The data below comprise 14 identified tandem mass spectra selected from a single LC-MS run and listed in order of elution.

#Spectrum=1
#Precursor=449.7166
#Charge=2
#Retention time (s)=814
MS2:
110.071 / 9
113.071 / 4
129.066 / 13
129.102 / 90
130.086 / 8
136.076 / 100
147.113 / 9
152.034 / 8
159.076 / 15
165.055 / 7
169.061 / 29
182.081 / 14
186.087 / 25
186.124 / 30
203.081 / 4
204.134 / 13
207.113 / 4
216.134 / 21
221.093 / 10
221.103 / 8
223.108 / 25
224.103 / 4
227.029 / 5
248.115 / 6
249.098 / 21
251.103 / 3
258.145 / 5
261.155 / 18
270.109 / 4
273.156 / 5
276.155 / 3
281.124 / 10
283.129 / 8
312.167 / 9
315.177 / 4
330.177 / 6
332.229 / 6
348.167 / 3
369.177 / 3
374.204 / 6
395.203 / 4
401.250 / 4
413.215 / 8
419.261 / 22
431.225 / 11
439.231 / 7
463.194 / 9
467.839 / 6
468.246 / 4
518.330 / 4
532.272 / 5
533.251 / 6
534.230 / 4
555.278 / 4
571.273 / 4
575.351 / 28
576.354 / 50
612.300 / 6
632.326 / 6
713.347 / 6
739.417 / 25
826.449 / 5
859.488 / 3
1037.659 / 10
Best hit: GQTGSGKTY
Confidence: very strong, 99%
Elemental formula: C37H59N11O15; Precursor mass error: -0.6 ppm; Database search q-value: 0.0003; Residues whose order the peaks leave open: G1-Q2, G6-K7
Assigned peaks:
mz,ion
182.08,y1
283.13,y2
468.25,y4
555.28,y5
612.30,y6
713.35,y7
186.09,b2
169.06,b2-NH3
270.11,b3-NH3
273.16,internal-SGK
330.18,internal-GSGK
374.20,internal-SGKT
136.08,Y immonium
Probably co-isolated: ASYGVSKGK [z=2] - y1 147.11, b2 159.08, y2 204.13, y3 332.23, y4 419.26, y5 518.33, y6 575.35

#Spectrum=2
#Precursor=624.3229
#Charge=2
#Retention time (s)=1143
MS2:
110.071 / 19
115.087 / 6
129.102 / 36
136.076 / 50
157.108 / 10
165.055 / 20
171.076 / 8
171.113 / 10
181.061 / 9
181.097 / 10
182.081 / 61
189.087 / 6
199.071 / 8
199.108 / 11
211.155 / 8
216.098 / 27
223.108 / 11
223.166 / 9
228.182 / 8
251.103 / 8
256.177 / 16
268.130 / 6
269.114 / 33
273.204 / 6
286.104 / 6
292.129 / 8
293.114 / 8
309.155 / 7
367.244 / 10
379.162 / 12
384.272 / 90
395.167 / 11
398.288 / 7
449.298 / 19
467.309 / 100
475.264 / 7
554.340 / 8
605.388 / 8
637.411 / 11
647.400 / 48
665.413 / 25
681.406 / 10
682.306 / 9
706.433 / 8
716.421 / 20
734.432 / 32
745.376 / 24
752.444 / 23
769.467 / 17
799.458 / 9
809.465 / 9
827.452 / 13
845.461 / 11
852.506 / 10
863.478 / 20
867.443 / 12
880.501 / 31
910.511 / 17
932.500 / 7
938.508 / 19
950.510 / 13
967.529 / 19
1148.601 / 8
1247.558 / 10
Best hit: KIRPGEQEQY
Confidence: strong, 90%
Elemental formula: C54H86N16O18; Precursor mass error: +0.5 ppm; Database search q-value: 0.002; Species: Homo sapiens; Residues whose order the peaks leave open: K1-R3, P4-E6
Assigned peaks:
mz,ion
182.08,y1
398.29,b3
681.41,b6
809.47,b7
938.51,b8
292.13,y2-H2O
293.11,y2-NH3
910.51,a8
136.08,Y immonium

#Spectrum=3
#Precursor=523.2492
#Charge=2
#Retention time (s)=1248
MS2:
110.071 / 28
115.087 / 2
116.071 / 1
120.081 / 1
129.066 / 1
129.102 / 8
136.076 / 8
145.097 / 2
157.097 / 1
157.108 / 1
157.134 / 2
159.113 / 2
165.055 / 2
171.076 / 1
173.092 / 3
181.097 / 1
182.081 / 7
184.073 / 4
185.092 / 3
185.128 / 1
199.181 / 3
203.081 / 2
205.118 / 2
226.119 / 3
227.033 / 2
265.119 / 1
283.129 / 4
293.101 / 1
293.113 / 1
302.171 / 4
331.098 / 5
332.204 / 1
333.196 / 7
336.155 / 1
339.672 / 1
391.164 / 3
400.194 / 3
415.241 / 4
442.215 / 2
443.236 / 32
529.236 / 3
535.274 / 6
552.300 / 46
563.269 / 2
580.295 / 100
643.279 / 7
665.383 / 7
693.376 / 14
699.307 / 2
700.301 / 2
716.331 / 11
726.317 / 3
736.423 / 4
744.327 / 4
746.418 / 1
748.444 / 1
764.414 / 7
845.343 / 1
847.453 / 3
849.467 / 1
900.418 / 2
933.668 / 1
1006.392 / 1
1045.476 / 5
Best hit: RQDENTPSV
Confidence: strong, 90%
Elemental formula: C41H68N14O18; Precursor mass error: +0.2 ppm; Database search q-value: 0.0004; Species: Homo sapiens; Residues whose order the peaks leave open: R1-D3, S8-V9
Assigned peaks:
mz,ion
205.12,y2
302.17,y3
400.19,b3
529.24,b4
265.12,b4^2
643.28,b5
744.33,b6
726.32,b6-H2O
716.33,a6

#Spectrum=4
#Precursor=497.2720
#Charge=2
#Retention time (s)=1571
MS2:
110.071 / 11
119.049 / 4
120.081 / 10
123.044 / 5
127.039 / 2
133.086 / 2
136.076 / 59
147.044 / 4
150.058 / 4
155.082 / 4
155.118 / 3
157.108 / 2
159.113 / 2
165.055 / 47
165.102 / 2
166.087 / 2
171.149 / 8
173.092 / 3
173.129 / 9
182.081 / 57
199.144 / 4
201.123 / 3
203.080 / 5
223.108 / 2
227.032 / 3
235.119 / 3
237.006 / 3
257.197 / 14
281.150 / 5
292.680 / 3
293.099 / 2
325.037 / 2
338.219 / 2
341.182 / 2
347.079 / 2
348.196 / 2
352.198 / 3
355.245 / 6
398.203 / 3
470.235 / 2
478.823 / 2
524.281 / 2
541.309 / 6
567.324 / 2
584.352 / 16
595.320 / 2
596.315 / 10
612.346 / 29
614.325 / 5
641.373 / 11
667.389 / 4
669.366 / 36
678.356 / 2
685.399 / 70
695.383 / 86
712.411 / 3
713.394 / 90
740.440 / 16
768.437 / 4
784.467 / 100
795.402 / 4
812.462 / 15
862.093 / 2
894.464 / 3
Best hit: VVREGATVY
Confidence: very strong, 99%
Elemental formula: C44H72N12O14; Precursor mass error: +0.4 ppm; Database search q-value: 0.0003; Species: Homo sapiens; Residues whose order the peaks leave open: E4-G5
Assigned peaks:
mz,ion
182.08,y1
281.15,y2
795.40,y7
398.20,y7^2
894.46,y8
199.14,b2
355.25,b3
541.31,b5
612.35,b6
713.39,b7
812.46,b8
338.22,b3-NH3
524.28,b5-NH3
595.32,b6-NH3
695.38,b7-H2O
348.20,b7-H2O^2
171.15,a2
584.35,a6
685.40,a7
784.47,a8
155.08,internal-AT-H2O
173.09,internal-AT
173.13,internal-TV-CO
201.12,internal-TV
136.08,Y immonium

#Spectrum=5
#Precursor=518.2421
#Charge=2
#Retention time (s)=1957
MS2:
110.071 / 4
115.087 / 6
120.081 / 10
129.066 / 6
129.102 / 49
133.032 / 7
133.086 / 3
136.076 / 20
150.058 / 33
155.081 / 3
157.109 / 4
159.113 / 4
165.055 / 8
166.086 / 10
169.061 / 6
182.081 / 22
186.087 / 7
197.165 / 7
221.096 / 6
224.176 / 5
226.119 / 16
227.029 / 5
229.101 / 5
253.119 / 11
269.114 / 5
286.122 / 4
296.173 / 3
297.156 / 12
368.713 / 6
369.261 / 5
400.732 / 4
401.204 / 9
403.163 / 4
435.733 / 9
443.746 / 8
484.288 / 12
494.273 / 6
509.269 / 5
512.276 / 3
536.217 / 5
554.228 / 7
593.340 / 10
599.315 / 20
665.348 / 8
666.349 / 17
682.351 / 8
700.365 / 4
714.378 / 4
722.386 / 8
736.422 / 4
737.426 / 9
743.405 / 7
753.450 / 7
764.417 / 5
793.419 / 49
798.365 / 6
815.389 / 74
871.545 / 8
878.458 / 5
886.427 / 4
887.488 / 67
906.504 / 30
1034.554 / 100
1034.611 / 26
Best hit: RLVDDTDAM
Confidence: very strong, 99%
Elemental formula: C41H70N12O17S; Precursor mass error: -0.6 ppm; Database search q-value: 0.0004; Species: Homo sapiens; Residues whose order the peaks leave open: R1-V3
Assigned peaks:
mz,ion
150.06,y1
221.10,y2
369.26,b3
484.29,b4
599.32,b5
700.37,b6
815.39,b7
886.43,b8
682.35,b6-H2O
798.37,b7-NH3
Probably co-isolated: KLAEVGRVY [z=2] - y1 182.08, y4 494.27, y5 593.34, y6 722.39, y7 793.42, y8 906.50

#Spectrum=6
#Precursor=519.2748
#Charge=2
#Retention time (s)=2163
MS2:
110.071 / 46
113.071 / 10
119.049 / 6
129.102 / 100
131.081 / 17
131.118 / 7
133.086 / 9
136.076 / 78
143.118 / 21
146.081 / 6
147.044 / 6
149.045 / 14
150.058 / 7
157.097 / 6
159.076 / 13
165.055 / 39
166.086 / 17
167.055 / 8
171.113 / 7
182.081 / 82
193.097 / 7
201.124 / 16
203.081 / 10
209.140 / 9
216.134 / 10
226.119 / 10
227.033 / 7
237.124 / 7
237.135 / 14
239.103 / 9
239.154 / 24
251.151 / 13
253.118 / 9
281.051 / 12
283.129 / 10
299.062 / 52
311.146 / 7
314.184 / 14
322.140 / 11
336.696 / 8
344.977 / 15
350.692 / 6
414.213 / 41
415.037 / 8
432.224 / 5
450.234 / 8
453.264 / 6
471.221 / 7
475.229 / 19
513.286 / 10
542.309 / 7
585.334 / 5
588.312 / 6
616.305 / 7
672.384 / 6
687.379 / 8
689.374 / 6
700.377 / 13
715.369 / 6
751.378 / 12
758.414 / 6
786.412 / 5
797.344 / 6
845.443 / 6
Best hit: ASKYLHVGY
Confidence: very strong, 99%
Elemental formula: C49H72N12O13; Precursor mass error: +0.8 ppm; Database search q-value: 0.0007; Species: Homo sapiens; Residues whose order the peaks leave open: A1-S2
Assigned peaks:
mz,ion
182.08,y1
239.10,y2
475.23,y4
588.31,y5
751.38,y6
159.08,b2
450.23,b4
700.38,b6
350.69,b6^2
432.22,b4-H2O
131.08,a2
672.38,a6
414.21,internal-YLH
513.29,internal-YLHV
542.31,internal-KYLH
110.07,H immonium
136.08,Y immonium

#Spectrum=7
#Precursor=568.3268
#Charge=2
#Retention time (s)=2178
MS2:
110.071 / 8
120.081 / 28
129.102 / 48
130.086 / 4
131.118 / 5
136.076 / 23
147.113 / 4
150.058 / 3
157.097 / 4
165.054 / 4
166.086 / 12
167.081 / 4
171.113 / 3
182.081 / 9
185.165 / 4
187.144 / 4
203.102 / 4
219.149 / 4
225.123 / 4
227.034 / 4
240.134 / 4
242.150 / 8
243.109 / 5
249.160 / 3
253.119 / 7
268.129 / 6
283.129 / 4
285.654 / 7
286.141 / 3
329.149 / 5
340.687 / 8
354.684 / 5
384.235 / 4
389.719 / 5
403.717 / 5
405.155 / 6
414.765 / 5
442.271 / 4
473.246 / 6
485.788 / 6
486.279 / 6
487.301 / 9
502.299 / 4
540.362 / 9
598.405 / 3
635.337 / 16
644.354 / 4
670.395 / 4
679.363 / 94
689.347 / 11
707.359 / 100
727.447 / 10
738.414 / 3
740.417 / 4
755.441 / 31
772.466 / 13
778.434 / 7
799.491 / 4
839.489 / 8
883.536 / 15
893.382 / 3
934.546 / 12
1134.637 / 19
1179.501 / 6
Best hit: KIRDLEKSF
Confidence: strong, 90%
Elemental formula: C51H86N14O15; Precursor mass error: -0.6 ppm; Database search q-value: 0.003; Species: Homo sapiens; Residues whose order the peaks leave open: K1-E6
Assigned peaks:
mz,ion
166.09,y1
253.12,y2
755.44,b6
883.54,b7
442.27,b7^2
485.79,b8^2
738.41,b6-NH3
727.45,a6
120.08,F immonium

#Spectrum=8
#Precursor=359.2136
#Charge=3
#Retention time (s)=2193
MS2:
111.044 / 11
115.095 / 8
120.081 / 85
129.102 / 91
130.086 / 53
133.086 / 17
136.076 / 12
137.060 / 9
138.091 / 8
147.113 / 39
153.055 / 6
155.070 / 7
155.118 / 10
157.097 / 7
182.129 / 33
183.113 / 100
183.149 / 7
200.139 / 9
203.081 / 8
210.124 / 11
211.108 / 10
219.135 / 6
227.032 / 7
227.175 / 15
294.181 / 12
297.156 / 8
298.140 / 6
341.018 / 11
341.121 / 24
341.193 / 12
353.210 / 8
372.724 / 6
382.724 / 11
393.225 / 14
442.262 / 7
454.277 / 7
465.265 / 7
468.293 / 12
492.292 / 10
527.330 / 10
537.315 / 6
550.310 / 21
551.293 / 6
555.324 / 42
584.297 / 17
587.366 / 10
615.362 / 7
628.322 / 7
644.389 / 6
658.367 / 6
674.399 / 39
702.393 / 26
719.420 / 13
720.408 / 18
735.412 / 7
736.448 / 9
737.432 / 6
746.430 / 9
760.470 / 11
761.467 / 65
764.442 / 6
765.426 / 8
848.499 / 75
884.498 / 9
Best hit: QVSPRITFK
Confidence: very strong, 99%
Elemental formula: C49H82N14O13; Precursor mass error: +0.4 ppm; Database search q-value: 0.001; Species: Homo sapiens; Residues whose order the peaks leave open: Q1-V2, P4-T7
Assigned peaks:
mz,ion
147.11,y1
294.18,y2
761.47,y6
848.50,y7
465.27,b8^2
129.10,y1-H2O
130.09,y1-NH3
372.72,y6-NH3^2
210.12,b2-H2O
211.11,b2-NH3
297.16,b3-H2O
298.14,b3-NH3
550.31,b5-H2O
551.29,b5-NH3
764.44,b7-H2O
765.43,b7-NH3
382.72,b7-H2O^2
200.14,a2
353.21,precursor-H2O^3
341.19,internal-SPR
454.28,internal-SPRI
468.29,internal-PRIT
615.36,internal-PRITF
120.08,F immonium

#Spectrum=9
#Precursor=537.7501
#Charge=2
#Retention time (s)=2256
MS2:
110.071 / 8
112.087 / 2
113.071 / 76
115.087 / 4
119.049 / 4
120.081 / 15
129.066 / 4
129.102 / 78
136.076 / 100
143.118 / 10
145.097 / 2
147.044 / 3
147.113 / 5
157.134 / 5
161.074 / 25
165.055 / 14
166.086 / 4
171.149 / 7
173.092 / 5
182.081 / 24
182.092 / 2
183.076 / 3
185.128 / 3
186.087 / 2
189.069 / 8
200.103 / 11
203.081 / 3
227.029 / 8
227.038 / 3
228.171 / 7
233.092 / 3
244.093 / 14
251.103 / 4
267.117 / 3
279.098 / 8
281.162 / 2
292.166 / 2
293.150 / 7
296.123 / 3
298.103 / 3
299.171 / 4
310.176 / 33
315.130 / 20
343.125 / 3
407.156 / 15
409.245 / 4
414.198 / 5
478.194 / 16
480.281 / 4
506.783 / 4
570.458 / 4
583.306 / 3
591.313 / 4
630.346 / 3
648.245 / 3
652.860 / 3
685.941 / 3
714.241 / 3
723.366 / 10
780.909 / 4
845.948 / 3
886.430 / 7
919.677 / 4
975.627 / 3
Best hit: GMYDQAVKY
Confidence: very strong, 99%
Elemental formula: C48H71N11O15S; Precursor mass error: +0.4 ppm; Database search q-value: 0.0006; Species: Homo sapiens; Residues whose order the peaks leave open: G1-M2, D4-Q5
Assigned peaks:
mz,ion
182.08,y1
310.18,y2
409.25,y3
480.28,y4
723.37,y6
886.43,y7
189.07,b2
292.17,y2-H2O
293.15,y2-NH3
591.31,y5-NH3
648.25,b6-H2O
161.07,a2
299.17,internal-QAV
315.13,internal-DQA
407.16,internal-YDQ
414.20,internal-DQAV
478.19,internal-YDQA
136.08,Y immonium

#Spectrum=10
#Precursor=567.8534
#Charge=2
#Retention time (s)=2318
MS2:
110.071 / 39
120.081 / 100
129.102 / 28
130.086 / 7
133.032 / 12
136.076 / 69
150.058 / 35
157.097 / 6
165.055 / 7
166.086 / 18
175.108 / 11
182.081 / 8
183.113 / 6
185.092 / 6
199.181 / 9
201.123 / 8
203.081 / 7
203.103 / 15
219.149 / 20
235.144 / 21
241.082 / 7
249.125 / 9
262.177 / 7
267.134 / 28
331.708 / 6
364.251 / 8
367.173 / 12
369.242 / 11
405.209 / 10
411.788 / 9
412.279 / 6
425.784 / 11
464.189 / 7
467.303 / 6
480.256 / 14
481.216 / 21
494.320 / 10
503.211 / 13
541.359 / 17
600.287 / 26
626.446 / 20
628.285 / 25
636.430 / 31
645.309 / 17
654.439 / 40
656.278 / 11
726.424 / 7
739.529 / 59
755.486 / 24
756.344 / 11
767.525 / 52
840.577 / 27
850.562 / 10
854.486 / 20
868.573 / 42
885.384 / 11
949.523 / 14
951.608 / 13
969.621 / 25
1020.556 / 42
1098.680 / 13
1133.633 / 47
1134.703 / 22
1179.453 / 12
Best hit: RQKKLLTTF
Confidence: very strong, 99%
Elemental formula: C52H91N15O13; Precursor mass error: +0.1 ppm; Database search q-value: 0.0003; Species: Homo sapiens; Residues whose order the peaks leave open: R1-K4
Assigned peaks:
mz,ion
166.09,y1
267.13,y2
541.36,b4
654.44,b5
767.53,b6
868.57,b7
969.62,b8
249.13,y2-H2O
262.18,b4-H2O^2
636.43,b5-H2O
850.56,b7-H2O
425.78,b7-H2O^2
951.61,b8-H2O
626.45,a5
739.53,a6
840.58,a7
1134.70,precursor
120.08,F immonium
Probably co-isolated: TQHNFQEVM [z=2] - y1 150.06, b3 367.17, b4 481.22, b5 628.29, b6 756.34, b7 885.38

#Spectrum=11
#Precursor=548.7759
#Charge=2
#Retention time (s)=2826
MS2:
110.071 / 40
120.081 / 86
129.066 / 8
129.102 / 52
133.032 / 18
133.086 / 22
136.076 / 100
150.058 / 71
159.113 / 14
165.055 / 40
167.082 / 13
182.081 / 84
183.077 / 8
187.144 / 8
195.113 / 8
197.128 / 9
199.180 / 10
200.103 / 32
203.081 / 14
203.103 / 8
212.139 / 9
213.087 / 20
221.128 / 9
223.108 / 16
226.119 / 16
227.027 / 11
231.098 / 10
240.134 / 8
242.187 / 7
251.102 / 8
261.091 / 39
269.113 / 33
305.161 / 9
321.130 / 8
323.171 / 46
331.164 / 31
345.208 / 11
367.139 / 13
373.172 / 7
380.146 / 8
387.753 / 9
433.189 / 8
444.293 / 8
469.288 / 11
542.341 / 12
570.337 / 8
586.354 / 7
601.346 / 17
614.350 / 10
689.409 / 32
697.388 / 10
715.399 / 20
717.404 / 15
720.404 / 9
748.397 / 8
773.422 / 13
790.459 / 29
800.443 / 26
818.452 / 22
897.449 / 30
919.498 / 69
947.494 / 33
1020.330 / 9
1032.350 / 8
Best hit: AQIRTFTEM
Confidence: very strong, 99%
Elemental formula: C47H77N13O15S; Precursor mass error: -0.9 ppm; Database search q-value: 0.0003; Species: Homo sapiens; Residues whose order the peaks leave open: A1-Q2, I3-R4
Assigned peaks:
mz,ion
150.06,y1
380.15,y3
897.45,y7
200.10,b2
469.29,b4
570.34,b5
717.40,b6
818.45,b7
947.49,b8
261.09,y2-H2O
183.08,b2-NH3
800.44,b7-H2O
542.34,a5
689.41,a6
790.46,a7
919.50,a8
120.08,F immonium

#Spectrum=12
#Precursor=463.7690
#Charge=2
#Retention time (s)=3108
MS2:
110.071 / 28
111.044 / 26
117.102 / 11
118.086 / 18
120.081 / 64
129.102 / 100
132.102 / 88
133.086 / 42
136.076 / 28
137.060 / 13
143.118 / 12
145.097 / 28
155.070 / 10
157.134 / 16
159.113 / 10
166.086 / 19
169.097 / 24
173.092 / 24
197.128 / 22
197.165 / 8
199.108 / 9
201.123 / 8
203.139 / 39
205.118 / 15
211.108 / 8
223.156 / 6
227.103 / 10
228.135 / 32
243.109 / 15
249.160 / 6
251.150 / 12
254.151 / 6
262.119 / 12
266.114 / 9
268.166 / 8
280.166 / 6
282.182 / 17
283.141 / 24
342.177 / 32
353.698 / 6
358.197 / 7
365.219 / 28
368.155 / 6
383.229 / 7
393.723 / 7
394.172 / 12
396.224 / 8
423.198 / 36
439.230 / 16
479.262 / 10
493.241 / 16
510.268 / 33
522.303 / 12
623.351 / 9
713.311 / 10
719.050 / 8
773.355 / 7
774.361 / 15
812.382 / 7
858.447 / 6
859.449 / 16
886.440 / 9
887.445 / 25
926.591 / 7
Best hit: VQNPALTAL
Confidence: very strong, 99%
Elemental formula: C41H71N11O13; Precursor mass error: +0.2 ppm; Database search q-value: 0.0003; Species: Homo sapiens; Residues whose order the peaks leave open: V1-Q2
Assigned peaks:
mz,ion
132.10,y1
203.14,y2
228.14,b2
342.18,b3
439.23,b4
510.27,b5
623.35,b6
211.11,b2-NH3
493.24,b5-NH3
282.18,internal-PAL
283.14,internal-NPA
383.23,internal-PALT
396.22,internal-NPAL

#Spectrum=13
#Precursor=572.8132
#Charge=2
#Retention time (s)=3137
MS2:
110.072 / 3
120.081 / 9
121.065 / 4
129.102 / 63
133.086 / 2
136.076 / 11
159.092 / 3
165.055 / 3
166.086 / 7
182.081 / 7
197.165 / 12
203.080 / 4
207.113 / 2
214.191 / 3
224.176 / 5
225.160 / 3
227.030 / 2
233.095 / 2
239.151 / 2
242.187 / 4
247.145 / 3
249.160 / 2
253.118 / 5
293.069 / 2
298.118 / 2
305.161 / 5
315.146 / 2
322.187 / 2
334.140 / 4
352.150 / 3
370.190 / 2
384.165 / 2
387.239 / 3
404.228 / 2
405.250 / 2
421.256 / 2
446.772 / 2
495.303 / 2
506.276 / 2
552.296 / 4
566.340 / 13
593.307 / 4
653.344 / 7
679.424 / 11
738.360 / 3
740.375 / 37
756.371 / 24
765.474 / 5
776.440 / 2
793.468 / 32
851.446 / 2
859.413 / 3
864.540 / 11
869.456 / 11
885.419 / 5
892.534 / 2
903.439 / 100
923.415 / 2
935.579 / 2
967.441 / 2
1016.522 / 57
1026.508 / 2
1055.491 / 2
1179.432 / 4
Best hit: KLYSTMVRF
Confidence: very strong, 99%
Elemental formula: C53H85N13O13S; Precursor mass error: +0.7 ppm; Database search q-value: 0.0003; Species: Homo sapiens; Residues whose order the peaks leave open: none
Assigned peaks:
mz,ion
166.09,y1
322.19,y2
421.26,y3
552.30,y4
653.34,y5
740.38,y6
903.44,y7
1016.52,y8
242.19,b2
405.25,b3
305.16,y2-NH3
404.23,y3-NH3
224.18,b2-H2O
225.16,b2-NH3
387.24,b3-H2O
214.19,a2
233.10,internal-TM
334.14,internal-YST-H2O
352.15,internal-YST
120.08,F immonium
136.08,Y immonium
Probably co-isolated: RQPLALNVAY [z=2] - y1 182.08, y2 253.12, b4 495.30, b5 566.34, b6 679.42, b7 793.47, b8 892.53

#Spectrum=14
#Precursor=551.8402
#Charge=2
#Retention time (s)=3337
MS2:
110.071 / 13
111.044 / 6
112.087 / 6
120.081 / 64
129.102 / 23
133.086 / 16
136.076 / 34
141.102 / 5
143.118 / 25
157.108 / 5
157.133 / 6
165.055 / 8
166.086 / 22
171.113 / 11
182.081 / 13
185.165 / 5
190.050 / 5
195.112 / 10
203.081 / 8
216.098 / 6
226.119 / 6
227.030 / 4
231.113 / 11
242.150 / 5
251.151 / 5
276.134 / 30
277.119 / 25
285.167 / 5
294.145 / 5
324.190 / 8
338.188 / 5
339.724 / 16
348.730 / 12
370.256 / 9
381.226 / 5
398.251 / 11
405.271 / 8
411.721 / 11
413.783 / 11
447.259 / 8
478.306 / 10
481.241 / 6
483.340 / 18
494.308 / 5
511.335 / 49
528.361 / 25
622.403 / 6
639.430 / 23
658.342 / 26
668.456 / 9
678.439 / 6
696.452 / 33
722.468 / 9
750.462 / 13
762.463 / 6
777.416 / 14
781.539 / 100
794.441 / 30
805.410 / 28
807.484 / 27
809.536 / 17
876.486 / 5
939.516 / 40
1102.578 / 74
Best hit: RQILKGLQF
Confidence: very strong, 99%
Elemental formula: C51H87N15O12; Precursor mass error: -0.0 ppm; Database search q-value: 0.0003; Residues whose order the peaks leave open: R1-Q2
Assigned peaks:
mz,ion
166.09,y1
294.15,y2
285.17,b2
398.25,b3
511.34,b4
639.43,b5
696.45,b6
348.73,b6^2
809.54,b7
405.27,b7^2
276.13,y2-H2O
277.12,y2-NH3
381.23,b3-NH3
494.31,b4-NH3
622.40,b5-NH3
678.44,b6-H2O
339.72,b6-H2O^2
370.26,a3
483.34,a4
668.46,a6
781.54,a7
112.09,R-NH3 immonium
120.08,F immonium

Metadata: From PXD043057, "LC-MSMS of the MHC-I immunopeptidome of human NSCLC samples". The sample derives from Homo sapiens. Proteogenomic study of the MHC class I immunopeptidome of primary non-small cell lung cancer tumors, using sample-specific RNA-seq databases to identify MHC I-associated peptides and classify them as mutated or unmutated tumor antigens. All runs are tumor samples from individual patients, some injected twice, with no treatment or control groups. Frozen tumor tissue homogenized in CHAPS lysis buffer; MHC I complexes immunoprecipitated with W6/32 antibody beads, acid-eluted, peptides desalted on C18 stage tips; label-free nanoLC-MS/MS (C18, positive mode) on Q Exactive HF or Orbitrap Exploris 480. The sample: material: lung tumor tissue; clinical group: non-small cell lung carcinoma; extract: MHC class I immunoprecipitation (W6/32), eluted peptides. Protease digestion: not performed.